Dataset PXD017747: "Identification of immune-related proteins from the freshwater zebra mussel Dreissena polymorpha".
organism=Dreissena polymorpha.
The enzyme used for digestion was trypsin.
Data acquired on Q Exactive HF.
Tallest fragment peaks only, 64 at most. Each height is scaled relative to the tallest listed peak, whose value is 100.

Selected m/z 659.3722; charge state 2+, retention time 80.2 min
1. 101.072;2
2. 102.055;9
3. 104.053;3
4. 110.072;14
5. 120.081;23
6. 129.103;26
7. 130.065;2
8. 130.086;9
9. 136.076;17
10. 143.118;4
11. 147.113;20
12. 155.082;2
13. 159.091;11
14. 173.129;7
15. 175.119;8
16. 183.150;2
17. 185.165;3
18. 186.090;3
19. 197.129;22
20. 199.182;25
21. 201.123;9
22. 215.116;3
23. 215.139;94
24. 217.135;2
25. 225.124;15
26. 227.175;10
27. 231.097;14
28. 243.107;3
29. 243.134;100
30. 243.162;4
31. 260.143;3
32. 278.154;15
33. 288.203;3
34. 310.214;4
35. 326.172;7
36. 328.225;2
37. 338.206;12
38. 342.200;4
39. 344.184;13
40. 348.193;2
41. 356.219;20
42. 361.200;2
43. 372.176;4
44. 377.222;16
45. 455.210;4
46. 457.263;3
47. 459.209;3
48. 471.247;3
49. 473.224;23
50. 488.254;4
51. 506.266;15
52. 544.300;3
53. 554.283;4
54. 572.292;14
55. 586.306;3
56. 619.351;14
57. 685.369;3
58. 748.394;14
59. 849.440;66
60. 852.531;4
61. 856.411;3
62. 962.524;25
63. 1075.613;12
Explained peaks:
- 147.113: y1
- 278.154: y2
- 377.222: y3
- 506.266: y4
- 619.351: y5
- 748.394: y6
- 849.440: y7
- 962.524: y8
- 1075.613: y9
- 243.134: b2
- 356.219: b3
- 129.103: y1-H2O
- 130.086: y1-NH3
- 260.143: y2-H2O
- 488.254: y4-H2O
- 225.124: b2-H2O
- 338.206: b3-H2O
- 102.055: a1
- 215.139: a2
- 328.225: a3
- 199.182: internal LL-CO
- 227.175: internal LL
- 231.097: internal TE
- 326.172: internal ITE-H2O
- 344.184: internal ITE
- 372.176: internal EIE
- 471.247: internal EIEV
- 473.224: internal TEIE
- 104.053: M immonium
Peptide call: ELLITEIEVMK
P(correct): 0.99
Molecular formula: C59H104N12O19S
Calculated mass: 1316.7261 Da
Mass error: +2.8 ppm
Explained intensity: 75%
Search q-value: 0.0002
Source protein: non-specific serine/threonine protein kinase (DPMN_004239, A0A9D4MPZ4)
Residues: 251-261
Order not shown by the fragments: E1-L2